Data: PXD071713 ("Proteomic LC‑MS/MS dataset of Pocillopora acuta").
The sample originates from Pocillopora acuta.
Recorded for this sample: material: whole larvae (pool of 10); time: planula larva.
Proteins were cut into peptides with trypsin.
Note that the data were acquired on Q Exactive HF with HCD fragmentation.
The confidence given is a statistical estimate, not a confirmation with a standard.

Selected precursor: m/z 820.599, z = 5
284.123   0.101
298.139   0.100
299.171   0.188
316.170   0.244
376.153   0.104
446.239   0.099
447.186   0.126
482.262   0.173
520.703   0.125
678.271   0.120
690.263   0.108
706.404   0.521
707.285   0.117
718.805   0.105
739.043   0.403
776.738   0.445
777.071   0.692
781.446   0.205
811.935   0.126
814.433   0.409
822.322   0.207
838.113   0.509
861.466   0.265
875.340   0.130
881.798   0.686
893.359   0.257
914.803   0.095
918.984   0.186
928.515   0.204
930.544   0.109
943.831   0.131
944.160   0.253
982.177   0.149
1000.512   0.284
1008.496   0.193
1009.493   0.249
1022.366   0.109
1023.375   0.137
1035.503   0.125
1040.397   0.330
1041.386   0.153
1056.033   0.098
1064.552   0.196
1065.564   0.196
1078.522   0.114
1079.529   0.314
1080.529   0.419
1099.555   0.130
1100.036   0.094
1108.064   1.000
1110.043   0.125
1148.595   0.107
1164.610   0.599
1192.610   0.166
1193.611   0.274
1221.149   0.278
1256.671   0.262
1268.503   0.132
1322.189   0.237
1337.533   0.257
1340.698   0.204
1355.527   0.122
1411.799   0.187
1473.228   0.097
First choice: SVGADNYDAM(ox)LDSVMALISQYDVGRDKTHFSIVTYAK picked at isotope +2
Reliability: secure
Modified residues: oxidation on M10 | Formula: C179H278N46O60S2 | Matched intensity: 70% | From protein: VWFA domain-containing protein (PMEA_00009234, A0AAU9WQ06) | Location: 32-68 | Precursor neutral mass: 4097.959 Da (M+2 peak)
Peak assignments:
y4 482.26
y7 781.45
y8 928.52
y9 1065.56
y14++ 811.94
y15++ 861.47
y16++ 918.98
y17++ 1000.51
y18++ 1064.55
y19++ 1108.06
y19+++ 739.04
y20++ 1164.61
y20+++ 776.74
y21++ 1221.15
y21+++ 814.43
y22++ 1256.67
y22+++ 838.11
y23++ 1322.19
y23+++ 881.80
y24+++ 914.80
y25+++ 943.83
y26+++ 982.18
b8 822.32
b9 893.36
b10 1040.40
b12 1268.50
b13 1355.53
y10-H2O 1148.60
y18-NH3++ 1056.03
y19-NH3++ 1099.56
b7-NH3 690.26
b9-H2O 875.34
b10-NH3 1023.38
b13-H2O 1337.53
MAL internal 316.17
M(ox)LD internal 376.15
y20+++ 13C 777.07
y25+++ 13C 944.16